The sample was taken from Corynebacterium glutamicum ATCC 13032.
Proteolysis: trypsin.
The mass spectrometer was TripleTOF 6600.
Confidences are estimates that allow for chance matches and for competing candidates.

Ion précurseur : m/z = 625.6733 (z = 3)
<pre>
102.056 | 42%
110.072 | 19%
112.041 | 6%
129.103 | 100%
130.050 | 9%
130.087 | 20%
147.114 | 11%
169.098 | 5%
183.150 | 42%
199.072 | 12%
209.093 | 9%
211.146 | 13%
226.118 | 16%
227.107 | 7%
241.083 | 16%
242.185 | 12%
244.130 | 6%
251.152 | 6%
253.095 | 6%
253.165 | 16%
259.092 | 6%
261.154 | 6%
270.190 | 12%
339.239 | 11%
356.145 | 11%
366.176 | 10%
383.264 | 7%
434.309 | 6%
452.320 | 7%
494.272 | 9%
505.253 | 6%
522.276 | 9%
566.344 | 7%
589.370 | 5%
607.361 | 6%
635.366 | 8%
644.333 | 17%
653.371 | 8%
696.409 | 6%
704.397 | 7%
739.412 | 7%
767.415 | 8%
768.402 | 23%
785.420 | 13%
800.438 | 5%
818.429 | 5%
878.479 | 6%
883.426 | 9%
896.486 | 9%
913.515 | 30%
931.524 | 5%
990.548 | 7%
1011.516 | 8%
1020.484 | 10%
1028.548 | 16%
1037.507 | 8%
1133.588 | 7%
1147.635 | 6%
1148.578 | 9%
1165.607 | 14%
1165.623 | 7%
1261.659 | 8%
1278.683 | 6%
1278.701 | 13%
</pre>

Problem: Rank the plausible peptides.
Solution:
1. (ac)-SEPIKLHDLRPAAGSNK: almost certain

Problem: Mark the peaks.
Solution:
a_1	102.056
immonium H	110.072
y_1-H2O	129.103
b_1	130.050
y_1-NH3	130.087
y_1	147.114
b_2-H2O	241.083
y_2-NH3	244.130
b_2	259.092
y_2	261.154
int PIK	339.239
b_3	356.145
int LHD	366.176
int PIKL	452.320
int KLHD	494.272
int HDLR	522.276
y_7	644.333
y_8	800.438
y_9-NH3	896.486
y_9	913.515
y_10-NH3	1011.516
y_10	1028.548
y_11-NH3	1148.578
y_11	1165.607
y_12-NH3	1261.659
y_12	1278.683

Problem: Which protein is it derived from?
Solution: Large ribosomal subunit protein uL15 (rplO, P0C544), residues 2 to 18.

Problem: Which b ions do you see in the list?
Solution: b1, b2 and b3.

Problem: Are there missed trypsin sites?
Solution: It contains 1, located after K5.